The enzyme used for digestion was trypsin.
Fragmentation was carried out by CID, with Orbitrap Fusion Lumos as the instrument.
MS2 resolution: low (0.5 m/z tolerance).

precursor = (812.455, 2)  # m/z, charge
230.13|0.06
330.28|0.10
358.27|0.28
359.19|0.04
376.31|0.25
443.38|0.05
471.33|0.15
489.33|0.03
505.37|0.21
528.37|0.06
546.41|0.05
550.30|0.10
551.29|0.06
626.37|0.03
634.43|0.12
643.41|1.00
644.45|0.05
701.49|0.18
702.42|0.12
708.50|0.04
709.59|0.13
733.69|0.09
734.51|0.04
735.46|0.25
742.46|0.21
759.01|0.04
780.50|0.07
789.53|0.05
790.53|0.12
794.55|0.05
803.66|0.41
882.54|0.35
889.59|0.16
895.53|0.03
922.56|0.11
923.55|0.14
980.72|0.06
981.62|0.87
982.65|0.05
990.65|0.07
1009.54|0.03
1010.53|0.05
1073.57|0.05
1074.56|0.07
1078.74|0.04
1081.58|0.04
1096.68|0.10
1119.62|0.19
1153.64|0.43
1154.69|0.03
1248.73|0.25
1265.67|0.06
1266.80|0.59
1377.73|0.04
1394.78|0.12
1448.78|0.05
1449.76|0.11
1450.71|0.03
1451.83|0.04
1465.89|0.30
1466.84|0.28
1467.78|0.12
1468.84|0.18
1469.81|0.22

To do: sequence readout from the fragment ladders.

Neutral mass 1622.895 Da (precursor m/z 812.455, 2+).

y series from the C-terminal end, starting value H2O + H+ (19.018):
y1 376.31: +357.29 = K(+229.16)
y2 505.37: +129.06 = E
y3 634.43: +129.06 = E
y4 735.46: +101.03 = T
y5 882.54: +147.08 = F
y6 981.62: +99.08 = V
y7 1096.68: +115.06 = D
y8 1153.64: +56.96 = G
y9 1266.80: +113.16 = L/I
From the end of the y ladder to the whole peptide (MH+): 357.10 = Q with the terminal +229.16

b ions, from the N-terminus, starting at a proton (1.007):
b1 358.27: +357.26 = Q with the terminal +229.16
b2 471.33: +113.06 = L/I
b3 528.37: +57.04 = G
b4 643.41: +115.04 = D
b5 742.46: +99.05 = V
b6 889.59: +147.13 = F
b7 990.65: +101.06 = T
b8 1119.62: +128.97 = E
b9 1248.73: +129.11 = E
The last b ion falls 357.16 short of MH+ minus water, which corresponds to K(+229.16)

(tmt)-QLGDVFTEEK(tmt), calculated mass 1622.892 Da, is the peptide that was matched. Telling L from I takes more than these masses.

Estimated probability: 99%
Assignments: 643.41 [b4]; 981.62 [y6]; 1266.80 [y9]; 1153.64 [y8]; 803.66 [p-18^2]; 882.54 [y5]; 358.27 [b1]; 1248.73 [b9]; 376.31 [y1]; 735.46 [y4]; 742.46 [b5]; 505.37 [y2]; 1119.62 [b8]; 889.59 [b6]; 471.33 [b2]; 634.43 [y3]; 1096.68 [y7]; 330.28 [a1]; 990.65 [b7]; 528.37 [b3]; 982.65 [y6 isotope]; 443.38 [a2]; 644.45 [b4 isotope]; 359.19 [b1 isotope]; 1078.74 [y7-18]; 626.37 [b4-17]; 1154.69 [y8 isotope]